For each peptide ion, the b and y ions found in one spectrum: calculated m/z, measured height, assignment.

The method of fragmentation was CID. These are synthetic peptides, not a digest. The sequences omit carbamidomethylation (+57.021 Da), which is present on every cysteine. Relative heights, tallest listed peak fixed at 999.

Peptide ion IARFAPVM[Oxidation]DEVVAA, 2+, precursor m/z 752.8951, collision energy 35
260.160	10	y3
559.335	30	b5
573.784	80	b10^2+
623.318	320	b11^2+
660.834	10	y12^2+
672.853	949	b12^2+
708.371	999	b13^2+
902.492	20	b8
946.455	20	y9
1146.561	20	b10
1245.630	120	b11
1344.698	20	b12

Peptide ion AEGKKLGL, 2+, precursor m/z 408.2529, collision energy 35
132.102	20	y1
189.123	60	y2
201.087	220	b2
258.108	40	b3
302.207	20	y3
308.213	999	y6^2+
314.195	50	b6^2+
342.706	30	b7^2+
372.734	170	y7^2+
386.203	40	b4
430.302	130	y4
514.298	30	b5
558.397	40	y5
615.419	809	y6
627.382	70	b6
684.404	20	b7
744.461	20	y7

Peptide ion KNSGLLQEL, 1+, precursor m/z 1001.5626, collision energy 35
387.199	20	b4
389.203	50	y3
500.283	230	b5
502.287	60	y4
613.367	649	b6
615.371	20	y5
672.393	40	y6
741.425	649	b7
759.425	190	y7
870.468	999	b8
873.468	240	y8

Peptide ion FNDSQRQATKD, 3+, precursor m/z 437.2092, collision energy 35
217.616	70	y4^2+
262.119	190	b2
359.696	150	y6^2+
363.187	60	y3
374.672	40	b6^2+
377.146	50	b3
423.725	70	y7^2+
464.178	10	b4
467.241	380	y8^2+
474.220	20	b8^2+
524.755	999	y9^2+
562.283	50	y5
581.776	440	y10^2+
588.791	20	b10^2+

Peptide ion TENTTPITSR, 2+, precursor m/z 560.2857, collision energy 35
231.098	210	b2
262.151	20	y2
345.140	40	b3
363.199	70	y3
445.241	50	y8^2+
446.188	120	b4
476.283	10	y4
509.762	10	y9^2+
547.236	230	b5
573.336	999	y5
674.383	280	y6
757.373	30	b7
775.431	150	y7
889.474	539	y8

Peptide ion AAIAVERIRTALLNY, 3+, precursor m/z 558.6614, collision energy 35
182.081	40	y1
296.124	40	y2
409.208	20	y3
490.804	10	b9^2+
522.292	10	y4
541.327	10	b10^2+
576.846	30	b11^2+
624.857	10	y10^2+
633.388	110	b12^2+
674.391	20	y11^2+
689.930	220	b13^2+
709.909	40	y12^2+
746.952	999	b14^2+
766.451	40	y13^2+

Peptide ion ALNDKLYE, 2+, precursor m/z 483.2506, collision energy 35
148.060	90	y1
185.128	230	b2
276.655	10	y4^2+
299.171	40	b3
311.124	170	y2
391.190	70	y6^2+
409.724	50	b7^2+
414.198	40	b4
424.208	20	y3
447.732	90	y7^2+
542.293	40	b5
552.303	40	y4
655.377	150	b6
667.330	130	y5
781.373	999	y6
818.441	440	b7

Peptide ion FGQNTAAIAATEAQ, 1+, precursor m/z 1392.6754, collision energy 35
447.199	20	b4
548.246	10	b5
590.278	10	y6
619.283	20	b6
690.321	50	b7
703.362	50	y7
774.399	60	y8
803.405	310	b8
845.436	20	y9
874.442	260	b9
945.479	410	b10
946.484	30	y10
1046.526	290	b11
1060.527	20	y11
1175.569	579	b12
1188.585	10	y12
1245.607	40	y13
1246.606	999	b13

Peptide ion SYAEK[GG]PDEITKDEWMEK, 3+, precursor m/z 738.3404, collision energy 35
251.103	60	b2
276.155	10	y2
322.140	40	b3
407.196	20	y3
451.182	30	b4
483.223	20	y7^2+
533.747	20	y8^2+
574.267	10	b9^2+
590.289	30	y9^2+
593.275	50	y4
654.811	999	y10^2+
688.838	30	b11^2+
693.320	130	b5
712.324	50	y11^2+
722.318	50	y5
760.851	599	y12^2+
810.873	10	b13^2+
837.345	60	y6
881.919	290	y13^2+
903.913	10	b14^2+
905.400	30	b7
946.441	210	y14^2+
965.440	30	y7
969.433	20	b15^2+
981.959	719	y15^2+
1034.443	40	b8
1066.487	30	y8
1147.527	10	b9
1308.614	10	y10
1520.694	20	y12

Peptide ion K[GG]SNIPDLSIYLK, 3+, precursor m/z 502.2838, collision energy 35
279.156	10	b4^2+
312.192	10	y5^2+
327.682	30	b5^2+
368.734	50	y6^2+
385.196	20	b6^2+
423.260	60	y3
441.738	170	b7^2+
444.220	60	b3
474.774	999	y8^2+
485.254	50	b8^2+
536.344	80	y4
541.796	20	b9^2+
557.304	430	b4
623.376	200	y5
679.869	40	b11^2+
736.460	50	y6
769.384	70	b6
851.487	40	y7
948.540	80	y8